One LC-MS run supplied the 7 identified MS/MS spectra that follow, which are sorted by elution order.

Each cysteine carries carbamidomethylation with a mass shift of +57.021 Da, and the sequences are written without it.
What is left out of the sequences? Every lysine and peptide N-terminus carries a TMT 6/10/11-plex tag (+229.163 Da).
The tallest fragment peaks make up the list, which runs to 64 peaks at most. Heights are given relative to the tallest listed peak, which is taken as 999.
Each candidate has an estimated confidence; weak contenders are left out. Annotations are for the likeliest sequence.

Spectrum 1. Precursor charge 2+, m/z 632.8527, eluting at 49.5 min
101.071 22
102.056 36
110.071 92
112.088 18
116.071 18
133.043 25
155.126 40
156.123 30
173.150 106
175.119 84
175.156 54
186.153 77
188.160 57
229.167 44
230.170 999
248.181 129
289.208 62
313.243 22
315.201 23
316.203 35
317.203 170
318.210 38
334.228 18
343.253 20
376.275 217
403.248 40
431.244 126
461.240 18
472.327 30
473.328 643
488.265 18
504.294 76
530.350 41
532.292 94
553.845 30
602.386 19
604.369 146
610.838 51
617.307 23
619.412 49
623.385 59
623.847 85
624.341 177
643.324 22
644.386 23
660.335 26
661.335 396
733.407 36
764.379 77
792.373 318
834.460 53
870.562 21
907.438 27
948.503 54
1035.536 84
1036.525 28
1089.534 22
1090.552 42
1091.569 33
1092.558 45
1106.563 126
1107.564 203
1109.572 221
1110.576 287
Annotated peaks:
102.056 immonium E
230.170 tag ion
289.208 a(1)
317.203 b(1)
376.275 y(1)
403.248 a(2)
431.244 b(2)
473.328 y(2)
504.294 a(3)
532.292 b(3)
604.369 y(3)
623.847 precursor-18^2
624.341 precursor-17^2
643.324 b(4)-18
661.335 b(4)
733.407 y(4)
764.379 a(5)
792.373 b(5)
834.460 y(5)
948.503 y(6)
Suggested sequence: SNTEMPK
Confidence: high, 99%
Modifications: only the fixed ones
Calculated monoisotopic mass: 1263.6899 Da
Precursor error: +0.8 ppm
Intensity explained: 61%
Residues whose order the peaks leave open: none

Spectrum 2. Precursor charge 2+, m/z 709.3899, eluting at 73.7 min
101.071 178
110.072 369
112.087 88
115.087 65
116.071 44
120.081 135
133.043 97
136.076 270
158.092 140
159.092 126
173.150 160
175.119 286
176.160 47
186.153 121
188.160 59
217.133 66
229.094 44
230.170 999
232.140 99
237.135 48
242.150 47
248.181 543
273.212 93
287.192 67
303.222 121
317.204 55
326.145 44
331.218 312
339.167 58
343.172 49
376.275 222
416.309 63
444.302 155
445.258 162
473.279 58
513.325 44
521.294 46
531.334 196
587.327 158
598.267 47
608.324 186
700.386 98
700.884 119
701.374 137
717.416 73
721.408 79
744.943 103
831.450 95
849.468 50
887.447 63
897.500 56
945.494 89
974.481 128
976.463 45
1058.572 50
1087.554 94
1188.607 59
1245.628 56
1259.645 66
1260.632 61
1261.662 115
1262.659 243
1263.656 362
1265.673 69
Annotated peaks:
101.071 immonium Q
112.087 immonium R-17
158.092 y(1)-17
159.092 immonium W
175.119 y(1)
230.170 tag ion
232.140 y(2)
303.222 a(1)
331.218 b(1)
343.172 y(3)-17
416.309 a(2)
444.302 b(2)
473.279 y(4)
513.325 b(3)-18
531.334 b(3)
587.327 y(5)
700.386 precursor-18^2
700.884 precursor-17^2
701.374 y(6)
717.416 b(4)
831.450 b(5)
887.447 y(7)
945.494 b(6)
974.481 y(8)
1058.572 b(7)
1087.554 y(9)
Suggested sequence: TISWNNLQGR
Confidence: high, 99%
Modifications: only the fixed ones
Calculated monoisotopic mass: 1416.7677 Da
Precursor error: -1.7 ppm
Intensity explained: 47%
Residues whose order the peaks leave open: none

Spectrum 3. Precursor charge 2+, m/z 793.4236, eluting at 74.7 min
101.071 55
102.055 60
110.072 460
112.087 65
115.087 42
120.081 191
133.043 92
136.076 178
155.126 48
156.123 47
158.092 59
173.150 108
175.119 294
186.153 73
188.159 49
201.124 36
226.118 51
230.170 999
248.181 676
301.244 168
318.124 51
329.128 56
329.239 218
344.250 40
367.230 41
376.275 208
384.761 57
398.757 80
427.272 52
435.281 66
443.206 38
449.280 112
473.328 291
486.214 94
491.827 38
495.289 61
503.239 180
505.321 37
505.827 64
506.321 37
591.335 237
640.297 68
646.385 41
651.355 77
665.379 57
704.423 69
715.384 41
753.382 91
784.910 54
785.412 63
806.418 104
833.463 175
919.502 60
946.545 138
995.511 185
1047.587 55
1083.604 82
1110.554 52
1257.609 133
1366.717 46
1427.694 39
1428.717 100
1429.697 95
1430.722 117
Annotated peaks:
102.055 immonium E
110.072 immonium H
112.087 immonium R-17
120.081 immonium F
133.043 immonium C(cam)
158.092 y(1)-17
175.119 y(1)
230.170 tag ion
301.244 a(1)
318.124 y(2)-17
329.128 int(PAC)
329.239 b(1)
486.214 y(4)-17
503.239 y(4)
591.335 b(3)
640.297 y(5)
704.423 b(4)
753.382 y(6)
784.910 precursor-17^2
785.412 precursor-17^2 13C
833.463 b(5)
946.545 b(6)
995.511 y(8)
1083.604 b(7)
1257.609 y(10)
Suggested sequence: VFDLELHPACR
Confidence: high, 99%
Modifications: only the fixed ones
Calculated monoisotopic mass: 1584.8285 Da
Precursor error: +2.6 ppm
Intensity explained: 55%
Source protein: Procollagen C-endopeptidase enhancer (PCOLCE, A0A8C0YXT5)
Residues whose order the peaks leave open: F2-D3, P8-C10

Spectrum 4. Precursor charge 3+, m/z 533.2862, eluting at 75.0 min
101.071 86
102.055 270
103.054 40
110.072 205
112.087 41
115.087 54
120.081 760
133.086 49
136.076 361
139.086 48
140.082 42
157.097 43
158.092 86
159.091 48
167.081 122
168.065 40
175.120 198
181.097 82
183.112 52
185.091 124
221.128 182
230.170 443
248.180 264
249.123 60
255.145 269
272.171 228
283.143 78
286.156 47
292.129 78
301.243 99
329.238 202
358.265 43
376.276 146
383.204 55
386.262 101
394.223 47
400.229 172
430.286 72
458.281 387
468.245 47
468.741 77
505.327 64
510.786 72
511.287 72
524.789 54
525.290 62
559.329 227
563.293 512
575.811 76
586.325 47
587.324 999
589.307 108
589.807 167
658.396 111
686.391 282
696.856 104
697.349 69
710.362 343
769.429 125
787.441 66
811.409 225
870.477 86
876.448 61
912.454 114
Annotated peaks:
101.071 immonium Q
102.055 immonium E
112.087 immonium R-17
120.081 immonium F
136.076 immonium Y
158.092 y(1)-17
175.120 y(1)
221.128 int(TF-28)
230.170 tag ion
249.123 int(TF)
255.145 y(2)-17
272.171 y(2)
292.129 int(YQ)
301.243 a(1)
329.238 b(1)
383.204 y(3)-17
400.229 y(3)
430.286 a(2)
458.281 b(2)
559.329 a(3)
563.293 y(4)
587.324 b(3)
658.396 a(4)
686.391 b(4)
710.362 y(5)
769.429 b(5)-18
787.441 b(5)
811.409 y(6)
870.477 b(6)-18
912.454 y(7)
Suggested sequence: VEEVTTFYQPR
Confidence: high, 99%
Modifications: only the fixed ones
Calculated monoisotopic mass: 1596.8351 Da
Precursor error: +1.1 ppm
Intensity explained: 72%
Residues whose order the peaks leave open: none

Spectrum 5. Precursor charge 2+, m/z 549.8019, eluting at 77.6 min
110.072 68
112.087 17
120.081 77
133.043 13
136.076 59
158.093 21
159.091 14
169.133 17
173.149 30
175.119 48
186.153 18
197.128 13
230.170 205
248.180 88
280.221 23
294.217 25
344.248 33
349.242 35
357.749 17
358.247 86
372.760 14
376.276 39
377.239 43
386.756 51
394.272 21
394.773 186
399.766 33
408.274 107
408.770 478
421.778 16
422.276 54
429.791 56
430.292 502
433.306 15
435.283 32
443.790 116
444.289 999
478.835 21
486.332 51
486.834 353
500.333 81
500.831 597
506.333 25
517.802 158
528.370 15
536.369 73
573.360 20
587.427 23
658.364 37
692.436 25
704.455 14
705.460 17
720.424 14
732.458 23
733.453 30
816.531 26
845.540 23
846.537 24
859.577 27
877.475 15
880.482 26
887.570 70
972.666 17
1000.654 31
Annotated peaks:
112.087 immonium R-17
120.081 immonium F
158.093 y(1)-17
175.119 y(1)
230.170 tag ion
349.242 a(1)
377.239 b(1)
517.802 precursor-64^2
573.360 b(3)
658.364 y(6)-64
692.436 a(4)
720.424 b(4)
Suggested sequence: FPVFM(ox)GR
Confidence: fairly high, 90%
Modifications: oxidation on M5
Calculated monoisotopic mass: 1097.5895 Da
Precursor error: -0.2 ppm
Intensity explained: 13%
Source protein: Serpin family G member 1 (SERPING1, A0A8P0NZC4)
Residues whose order the peaks leave open: P2-V3, M5-G6

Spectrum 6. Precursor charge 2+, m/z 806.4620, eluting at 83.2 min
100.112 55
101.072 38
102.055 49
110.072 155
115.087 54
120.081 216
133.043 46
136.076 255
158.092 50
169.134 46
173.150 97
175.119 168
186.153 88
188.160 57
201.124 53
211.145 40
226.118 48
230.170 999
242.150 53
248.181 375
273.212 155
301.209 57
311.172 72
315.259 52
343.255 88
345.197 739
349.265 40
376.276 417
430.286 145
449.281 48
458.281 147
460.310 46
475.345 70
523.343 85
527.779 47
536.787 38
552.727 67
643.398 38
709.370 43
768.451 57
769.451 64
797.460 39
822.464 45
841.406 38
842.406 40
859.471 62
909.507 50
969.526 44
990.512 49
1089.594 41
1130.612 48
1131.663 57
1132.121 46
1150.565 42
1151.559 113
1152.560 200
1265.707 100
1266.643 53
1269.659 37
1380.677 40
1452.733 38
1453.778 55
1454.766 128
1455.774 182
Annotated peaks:
102.055 immonium E
120.081 immonium F
230.170 tag ion
315.259 a(1)
343.255 b(1)
376.276 y(1)
430.286 b(2)
523.343 y(2)
643.398 b(5)
797.460 precursor-18^2
859.471 b(7)
969.526 y(6)
990.512 b(8)
1269.659 y(10)
Suggested sequence: LSGGVSEMVFK
Confidence: high, 99%
Modifications: only the fixed ones
Calculated monoisotopic mass: 1610.9108 Da
Precursor error: -0.8 ppm
Intensity explained: 33%
Residues whose order the peaks leave open: G3-V5, S6-E7

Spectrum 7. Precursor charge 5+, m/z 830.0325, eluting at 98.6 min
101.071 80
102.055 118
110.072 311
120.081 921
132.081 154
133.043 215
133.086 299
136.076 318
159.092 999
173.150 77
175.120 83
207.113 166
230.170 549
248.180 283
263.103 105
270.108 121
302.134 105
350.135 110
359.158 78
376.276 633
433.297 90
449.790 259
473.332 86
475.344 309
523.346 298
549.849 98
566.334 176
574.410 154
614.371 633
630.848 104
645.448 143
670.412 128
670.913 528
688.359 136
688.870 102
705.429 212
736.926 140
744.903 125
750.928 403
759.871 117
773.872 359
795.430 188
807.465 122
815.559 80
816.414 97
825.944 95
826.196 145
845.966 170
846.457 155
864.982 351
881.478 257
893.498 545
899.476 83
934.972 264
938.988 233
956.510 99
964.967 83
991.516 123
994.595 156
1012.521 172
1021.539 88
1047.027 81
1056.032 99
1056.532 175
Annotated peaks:
102.055 immonium E
110.072 immonium H
120.081 immonium F
133.043 immonium C(cam)
159.092 immonium W
230.170 tag ion
263.103 int(FD)
350.135 int(SFD)
376.276 y(1)
449.790 b(4)^2
523.346 y(2)
549.849 b(6)^2
614.371 b(7)^2
670.412 y(3)
670.913 b(8)^2
750.928 b(9)^2
807.465 b(10)^2
864.982 b(11)^2
893.498 b(12)^2
994.595 y(7)-64
1021.539 b(14)-17^2
Suggested sequence: VKPDVTELCLDGWSFDATTLDEHGAM(ox)LFFK
Confidence: fairly high, 90%
Modifications: oxidation on M26
Calculated monoisotopic mass: 4145.1098 Da
Precursor error: +3.9 ppm
Intensity explained: 53%
Residues whose order the peaks leave open: V1-D4, V5-T6, W13-L27

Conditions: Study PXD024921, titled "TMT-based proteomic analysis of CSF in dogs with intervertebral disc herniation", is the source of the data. The sample under study is from Canis lupus familiaris. The proteins had been digested by trypsin. The mass spectrometer was Q Exactive Plus.